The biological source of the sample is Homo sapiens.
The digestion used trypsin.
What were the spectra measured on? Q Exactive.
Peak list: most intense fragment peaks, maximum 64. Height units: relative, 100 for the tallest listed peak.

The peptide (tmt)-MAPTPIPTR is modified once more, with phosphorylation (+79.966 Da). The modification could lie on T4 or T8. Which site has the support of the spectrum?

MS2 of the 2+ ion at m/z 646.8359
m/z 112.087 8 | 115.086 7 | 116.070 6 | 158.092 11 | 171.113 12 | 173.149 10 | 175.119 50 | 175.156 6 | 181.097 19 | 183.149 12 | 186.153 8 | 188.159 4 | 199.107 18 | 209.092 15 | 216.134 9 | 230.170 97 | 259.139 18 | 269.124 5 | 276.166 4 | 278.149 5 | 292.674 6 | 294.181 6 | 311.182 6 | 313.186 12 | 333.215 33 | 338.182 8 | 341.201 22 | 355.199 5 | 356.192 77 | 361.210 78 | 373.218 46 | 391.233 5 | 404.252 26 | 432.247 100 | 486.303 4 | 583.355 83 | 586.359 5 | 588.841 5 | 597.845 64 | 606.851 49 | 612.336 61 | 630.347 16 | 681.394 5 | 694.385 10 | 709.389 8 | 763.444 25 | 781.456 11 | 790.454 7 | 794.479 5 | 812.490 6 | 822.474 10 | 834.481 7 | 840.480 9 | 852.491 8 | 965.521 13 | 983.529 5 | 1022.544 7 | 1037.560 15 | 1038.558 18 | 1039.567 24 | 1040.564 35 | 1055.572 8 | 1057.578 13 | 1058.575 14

The modification resides on T4; written in full, (tmt)-MAPT(ph)PIPTR. The signal assigned to y3+ at 373.218, y4+ at 486.303 and y5+ at 583.355 is compatible with T4 and not with T8.

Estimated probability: 99%
Peak assignments: immonium R-NH3 at 112.087, y1-NH3+ at 158.092, internal PT-CO at 171.113, y1+ at 175.119, internal PT-H2O at 181.097, internal PT at 199.107, whole tag at 230.170, y2-NH3+ at 259.139, y2+ at 276.166, a1+ at 333.215, y3-NH3+ at 356.192, b1+ at 361.210, y3+ at 373.218, a2+ at 404.252, b2+ at 432.247, y4+ at 486.303, y5+ at 583.355, precursor-H3PO4++ at 597.845, b4-H3PO4+ at 612.336, b5-H3PO4+ at 709.389, y7-H3PO4+ at 763.444, b6-H3PO4+ at 822.474, y8-H3PO4+ at 834.481